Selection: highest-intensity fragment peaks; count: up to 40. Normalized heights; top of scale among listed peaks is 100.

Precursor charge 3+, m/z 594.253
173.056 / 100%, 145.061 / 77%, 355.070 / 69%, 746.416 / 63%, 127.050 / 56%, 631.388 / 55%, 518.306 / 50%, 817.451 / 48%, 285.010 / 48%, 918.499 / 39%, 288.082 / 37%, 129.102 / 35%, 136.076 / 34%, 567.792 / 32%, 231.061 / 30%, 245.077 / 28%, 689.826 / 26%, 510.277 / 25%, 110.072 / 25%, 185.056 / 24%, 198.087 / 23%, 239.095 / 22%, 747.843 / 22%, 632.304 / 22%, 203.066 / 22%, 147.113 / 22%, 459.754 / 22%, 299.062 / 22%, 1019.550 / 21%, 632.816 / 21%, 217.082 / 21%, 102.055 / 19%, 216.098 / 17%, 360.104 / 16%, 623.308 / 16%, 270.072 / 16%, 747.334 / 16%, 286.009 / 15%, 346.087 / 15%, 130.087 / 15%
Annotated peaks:
y1 +K: 147.113
y4 +TNR: 518.306
y5 +I: 631.388
y6 +D: 746.416
y7 +A: 817.451
y8 +T: 918.499
y8(2+): 459.754
y9 +T: 1019.550
y9(2+): 510.277
y10(2+) +D: 567.792
y12(2+) +DE: 689.826
y13(2+) +D: 747.334
b2 +DG: 173.056
b3 +D: 288.082
y1-18: 129.102
y1-17: 130.087
y11-18(2+): 623.308
b3-18: 270.072
a2: 145.061
int TN-18: 198.087
int DD-28: 203.066
int TN: 216.098
int DT: 217.082
int DD: 231.061
int DE: 245.077
int DDD: 346.087
int DDE: 360.104
E immonium: 102.055
Leading candidate: DGDDDEDTTADITNRK
Estimated confidence: confident, 99%
Modifications: none
Molecular formula: C68H109N21O35
Calculated mass: 1779.7395 Da
Cleavages seen: 11 of 15
Organism: Pteropus alecto
Neutral mass: 1779.737 Da

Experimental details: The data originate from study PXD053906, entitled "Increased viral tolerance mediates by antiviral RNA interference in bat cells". In terms of species, the sample is from Pteropus alecto. Proteins were digested with trypsin. Fragmentation: HCD; instrument: Q Exactive HF.